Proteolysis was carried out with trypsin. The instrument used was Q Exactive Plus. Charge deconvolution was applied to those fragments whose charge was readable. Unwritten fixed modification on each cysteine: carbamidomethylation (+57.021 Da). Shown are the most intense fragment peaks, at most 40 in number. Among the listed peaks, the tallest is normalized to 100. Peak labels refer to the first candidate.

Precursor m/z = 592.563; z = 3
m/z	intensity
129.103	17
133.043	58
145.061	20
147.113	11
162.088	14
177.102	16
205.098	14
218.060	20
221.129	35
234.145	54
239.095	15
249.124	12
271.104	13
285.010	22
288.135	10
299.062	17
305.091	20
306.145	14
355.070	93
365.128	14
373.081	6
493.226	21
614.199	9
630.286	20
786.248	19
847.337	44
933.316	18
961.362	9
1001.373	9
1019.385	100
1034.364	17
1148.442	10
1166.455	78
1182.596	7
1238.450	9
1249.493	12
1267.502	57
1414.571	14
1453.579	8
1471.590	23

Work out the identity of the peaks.
129.103 = y1-H2O | 133.043 = imm(C(cam)) | 145.061 = b2 | 147.113 = y1 | 177.102 = internal GF-CO | 205.098 = internal GF | 218.060 = internal GC | 221.129 = internal FT-CO | 234.145 = y2 | 249.124 = internal FT | 288.135 = internal GFT-H2O | 305.091 = b3 | 306.145 = internal GFT | 365.128 = internal CGF | 493.226 = y5 | 630.286 = y6 | 847.337 = y8 | 1001.373 = y10-H2O | 1019.385 = y10 | 1148.442 = y11-H2O | 1166.455 = y11 | 1249.493 = y12-H2O | 1267.502 = y12 | 1414.571 = y13 | 1453.579 = y14-H2O | 1471.590 = y14

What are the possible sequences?
SGCGFTFGDGCHGSDSK - confident

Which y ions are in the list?
y1, y2, y5, y6, y8, y10, y11, y12, y13 and y14.